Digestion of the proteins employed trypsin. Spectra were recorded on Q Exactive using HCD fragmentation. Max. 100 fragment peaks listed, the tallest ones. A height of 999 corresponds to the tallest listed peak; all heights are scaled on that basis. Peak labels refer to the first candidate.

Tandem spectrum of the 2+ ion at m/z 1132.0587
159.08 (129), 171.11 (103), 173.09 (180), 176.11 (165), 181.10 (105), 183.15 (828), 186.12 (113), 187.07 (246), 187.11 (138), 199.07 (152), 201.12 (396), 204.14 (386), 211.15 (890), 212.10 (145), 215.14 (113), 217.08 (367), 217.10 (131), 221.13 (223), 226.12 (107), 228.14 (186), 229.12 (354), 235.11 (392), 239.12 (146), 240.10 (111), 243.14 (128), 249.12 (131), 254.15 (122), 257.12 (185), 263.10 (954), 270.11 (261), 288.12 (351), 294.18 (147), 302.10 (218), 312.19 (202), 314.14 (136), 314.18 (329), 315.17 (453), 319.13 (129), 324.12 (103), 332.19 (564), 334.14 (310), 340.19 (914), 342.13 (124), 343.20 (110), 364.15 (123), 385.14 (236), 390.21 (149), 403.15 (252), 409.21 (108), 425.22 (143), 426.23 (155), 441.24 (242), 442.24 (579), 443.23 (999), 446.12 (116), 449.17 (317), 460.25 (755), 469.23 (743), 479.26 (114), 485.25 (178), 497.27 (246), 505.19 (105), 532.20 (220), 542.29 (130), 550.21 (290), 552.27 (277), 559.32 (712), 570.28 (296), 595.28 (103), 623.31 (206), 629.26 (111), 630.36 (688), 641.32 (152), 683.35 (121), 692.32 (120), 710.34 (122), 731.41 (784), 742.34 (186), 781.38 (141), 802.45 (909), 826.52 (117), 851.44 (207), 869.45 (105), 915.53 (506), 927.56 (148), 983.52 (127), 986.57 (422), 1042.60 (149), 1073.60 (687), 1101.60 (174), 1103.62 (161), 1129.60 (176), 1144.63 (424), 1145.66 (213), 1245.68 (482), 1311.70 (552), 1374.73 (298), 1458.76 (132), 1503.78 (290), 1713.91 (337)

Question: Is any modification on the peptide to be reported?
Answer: No modification to report.

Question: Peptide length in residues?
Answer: 22 residues.

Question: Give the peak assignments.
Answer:
204.14  y2
332.19  y3
460.25  y4
559.32  y5
630.36  y6
731.41  y7
802.45  y8
915.53  y9
986.57  y10
1073.60  y11
1144.63  y12
1245.68  y13
1374.73  y14
1503.78  y15
1713.91  y17
263.10  b2
334.14  b3
449.17  b4
550.21  b5
186.12  y2-H2O
187.11  y2-NH3
314.18  y3-H2O
315.17  y3-NH3
442.24  y4-H2O
443.23  y4-NH3
542.29  y5-NH3
532.20  b5-H2O
629.26  b6-H2O
742.34  b7-H2O
235.11  a2
159.08  int AS
171.11  int AV
173.09  int TA
183.15  int PL-CO
187.07  int DA
199.07  int DT-H2O
211.15  int PL
215.14  int LE-CO
217.08  int DT
228.14  int VQ
243.14  int LE
257.12  int QQ
270.11  int ADT-H2O
288.12  int ADT
294.18  int TPL-H2O
302.10  int DAD
312.19  int TPL
340.19  int PLE
343.20  int ASAL
403.15  int DADT
441.24  int TPLE
469.23  int PLEE
570.28  int PLEET
641.32  int PLEETA

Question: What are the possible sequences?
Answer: FDADTPLEETASALATAVQQGK, 0.99

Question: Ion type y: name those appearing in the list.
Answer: y2, y3, y4, y5, y6, y7, y8, y9, y10, y11, y12, y13, y14, y15 and y17.

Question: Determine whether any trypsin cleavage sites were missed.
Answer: No site was missed.

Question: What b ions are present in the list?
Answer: b2, b3, b4 and b5.

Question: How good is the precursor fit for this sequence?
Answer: That is an error of +0.6 ppm, since the calculated m/z is 1132.0581.